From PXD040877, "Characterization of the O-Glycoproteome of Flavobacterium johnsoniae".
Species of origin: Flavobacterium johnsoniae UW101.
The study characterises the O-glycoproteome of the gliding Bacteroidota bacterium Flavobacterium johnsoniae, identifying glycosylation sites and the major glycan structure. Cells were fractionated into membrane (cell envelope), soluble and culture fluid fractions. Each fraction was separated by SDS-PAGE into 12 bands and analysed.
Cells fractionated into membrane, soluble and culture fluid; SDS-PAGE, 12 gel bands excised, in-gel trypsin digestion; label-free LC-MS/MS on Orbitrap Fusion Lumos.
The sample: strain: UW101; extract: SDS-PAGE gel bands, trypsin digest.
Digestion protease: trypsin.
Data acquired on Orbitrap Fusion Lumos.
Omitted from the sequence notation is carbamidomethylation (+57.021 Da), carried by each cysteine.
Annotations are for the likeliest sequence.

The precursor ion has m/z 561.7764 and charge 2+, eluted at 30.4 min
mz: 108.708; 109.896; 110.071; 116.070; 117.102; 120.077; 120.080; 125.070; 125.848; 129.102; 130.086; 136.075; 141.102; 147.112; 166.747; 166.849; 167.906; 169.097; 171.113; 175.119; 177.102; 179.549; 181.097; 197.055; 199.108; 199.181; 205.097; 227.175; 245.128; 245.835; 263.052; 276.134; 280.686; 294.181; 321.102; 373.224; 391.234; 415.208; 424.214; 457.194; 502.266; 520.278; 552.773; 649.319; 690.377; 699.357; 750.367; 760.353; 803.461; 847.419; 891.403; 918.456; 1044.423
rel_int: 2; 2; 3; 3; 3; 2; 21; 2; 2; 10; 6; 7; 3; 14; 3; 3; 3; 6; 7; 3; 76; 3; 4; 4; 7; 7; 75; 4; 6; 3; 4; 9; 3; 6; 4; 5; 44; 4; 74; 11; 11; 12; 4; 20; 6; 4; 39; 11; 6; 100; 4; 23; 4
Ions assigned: 120.080 = imm(F), 129.102 = y(1)-18, 130.086 = y(1)-17, 141.102 = int. AP-28, 147.112 = y(1), 169.097 = int. AP, 171.113 = int. PT-28, 177.102 = a(2), 181.097 = int. PT-18, 199.108 = int. PT, 205.097 = b(2), 245.128 = int. PF, 276.134 = b(3), 294.181 = y(2), 373.224 = y(3)-18, 391.234 = y(3), 415.208 = y(7)-18(2+), 424.214 = y(7)(2+), 457.194 = int. PTEE, 502.266 = y(4)-18, 520.278 = y(4), 552.773 = parent-18(2+), 649.319 = y(5), 750.367 = y(6), 847.419 = y(7), 918.456 = y(8)
Peptide matches:
* GFAPTEEPFK [confident, 99%]
PTMs: none
Molecular formula: C53H75N11O16
Theoretical neutral mass: 1121.5393 Da
Mass error: -1.0 ppm
Explained intensity: 85%
Backbone bonds with an ion: 8 of 9
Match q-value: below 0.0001
Source protein: Leucine--tRNA ligase (leuS, A5FMG2)
Position in protein: 636-645
Species: Flavobacterium johnsoniae